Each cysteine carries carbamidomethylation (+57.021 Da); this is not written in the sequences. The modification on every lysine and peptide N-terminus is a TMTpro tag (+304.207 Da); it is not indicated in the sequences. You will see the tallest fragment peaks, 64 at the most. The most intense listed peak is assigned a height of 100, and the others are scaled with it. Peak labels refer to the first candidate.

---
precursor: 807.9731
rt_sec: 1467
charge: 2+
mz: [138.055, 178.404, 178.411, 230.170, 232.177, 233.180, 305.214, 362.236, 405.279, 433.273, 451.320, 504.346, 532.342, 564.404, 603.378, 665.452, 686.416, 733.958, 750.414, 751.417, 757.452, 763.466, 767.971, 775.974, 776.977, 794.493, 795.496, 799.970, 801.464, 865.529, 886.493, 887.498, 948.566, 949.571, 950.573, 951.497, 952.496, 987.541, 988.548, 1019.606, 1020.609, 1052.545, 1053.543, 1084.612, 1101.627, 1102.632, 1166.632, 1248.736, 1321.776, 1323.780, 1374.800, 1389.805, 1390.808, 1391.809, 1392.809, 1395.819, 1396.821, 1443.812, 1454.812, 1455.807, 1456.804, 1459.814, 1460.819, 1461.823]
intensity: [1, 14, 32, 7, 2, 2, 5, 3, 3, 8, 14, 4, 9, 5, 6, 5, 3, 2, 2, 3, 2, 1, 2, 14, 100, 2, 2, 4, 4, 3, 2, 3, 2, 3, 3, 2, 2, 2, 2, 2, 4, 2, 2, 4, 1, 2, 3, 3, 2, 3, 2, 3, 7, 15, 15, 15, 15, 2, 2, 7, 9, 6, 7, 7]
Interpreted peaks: 305.214: cleaved tag | 362.236: b1 | 405.279: a2 | 433.273: b2 | 451.320: y1 | 504.346: a3 | 532.342: b3 | 564.404: y2 | 603.378: b4 | 665.452: y3 | 686.416: b5-CH4SO | 750.414: b5 | 757.452: b6-CH4SO | 775.974: prec-CH4SO(2+) | 794.493: y4 | 865.529: y5 | 886.493: b7-CH4SO | 948.566: y6-CH4SO | 987.541: b8-CH4SO | 988.548: b8-CH4SO M+1 | 1019.606: y7-CH4SO
Top hit: GAVAM[+15.9949]AETLK - 0.99
Calculated monoisotopic mass: 1613.9308 Da
Precursor error: +0.5 ppm
Intensity explained: 23%
Backbone bonds with an ion: 9 of 9
Neutral mass: 1613.932 Da

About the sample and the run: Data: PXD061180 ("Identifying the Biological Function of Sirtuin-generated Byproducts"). The specimen is from Homo sapiens. Experimental condition: strain: HCT116; material: cell lysate; extract: soluble fraction after 48-58 °C heat gradient; multiplexed treatments: water control, O-acetyl-ADP-ribose, ADP-ribose, nicotinamide, NAD, AMP (1 mM each). The protease here was trypsin. The instrument was Orbitrap Fusion Lumos, and the fragmentation method was HCD.